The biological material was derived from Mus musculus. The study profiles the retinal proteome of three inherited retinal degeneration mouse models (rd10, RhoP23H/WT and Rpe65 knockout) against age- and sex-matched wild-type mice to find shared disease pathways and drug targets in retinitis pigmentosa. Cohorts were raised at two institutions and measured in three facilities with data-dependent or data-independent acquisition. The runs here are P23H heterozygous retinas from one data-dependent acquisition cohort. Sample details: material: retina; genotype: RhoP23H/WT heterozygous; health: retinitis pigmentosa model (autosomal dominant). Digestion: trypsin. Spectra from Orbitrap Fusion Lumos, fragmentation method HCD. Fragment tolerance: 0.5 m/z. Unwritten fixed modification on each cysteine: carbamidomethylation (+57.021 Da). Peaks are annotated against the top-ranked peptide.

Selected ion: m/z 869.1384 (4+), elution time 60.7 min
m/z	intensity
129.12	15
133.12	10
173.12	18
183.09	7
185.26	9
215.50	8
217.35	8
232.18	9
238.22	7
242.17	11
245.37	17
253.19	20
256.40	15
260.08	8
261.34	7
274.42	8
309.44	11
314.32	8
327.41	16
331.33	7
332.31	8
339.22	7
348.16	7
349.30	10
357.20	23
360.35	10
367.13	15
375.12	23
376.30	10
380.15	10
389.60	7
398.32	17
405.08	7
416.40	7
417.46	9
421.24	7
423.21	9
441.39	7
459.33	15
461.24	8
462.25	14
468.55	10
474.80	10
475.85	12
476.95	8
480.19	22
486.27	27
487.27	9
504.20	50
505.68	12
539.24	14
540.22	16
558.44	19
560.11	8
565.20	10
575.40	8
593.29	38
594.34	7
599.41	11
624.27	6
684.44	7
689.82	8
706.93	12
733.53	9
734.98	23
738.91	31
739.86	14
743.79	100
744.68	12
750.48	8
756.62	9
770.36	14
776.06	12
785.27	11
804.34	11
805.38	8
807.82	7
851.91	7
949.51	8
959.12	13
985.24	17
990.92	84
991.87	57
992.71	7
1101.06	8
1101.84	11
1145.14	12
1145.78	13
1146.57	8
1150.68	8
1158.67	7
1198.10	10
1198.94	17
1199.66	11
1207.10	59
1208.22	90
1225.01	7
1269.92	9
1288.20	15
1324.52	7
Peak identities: 349.30 [y3], 462.25 [y4], 575.40 [y5], 474.80 [y8^2+], 756.62 [y13^2+], 1101.06 [y19^2+], 1207.10 [y21^2+], 990.92 [y27^3+], 173.12 [b2], 260.08 [b3], 375.12 [b4], 504.20 [b5], 1199.66 [b23^2+], 331.33 [y3-H2O], 332.31 [y3-NH3], 558.44 [y5-NH3], 242.17 [b3-H2O], 357.20 [b4-H2O], 486.27 [b5-H2O], 232.18 [a3], 487.27 [b5-H2O M+1]
Ranking:
1) DGSDEPGTAACPN[+0.9840]GSFHCTNTGYKPLYILSSR, probability 0.75
2) DGSDEPGTAACPNGSFHCTN[+0.9840]TGYKPLYILSSR, probability 0.05
3) anything else, probability 0.20
From protein: Glucosidase 2 subunit beta (Prkcsh, O08795)
Position in protein: 60-91
Observed mass: 3472.524 Da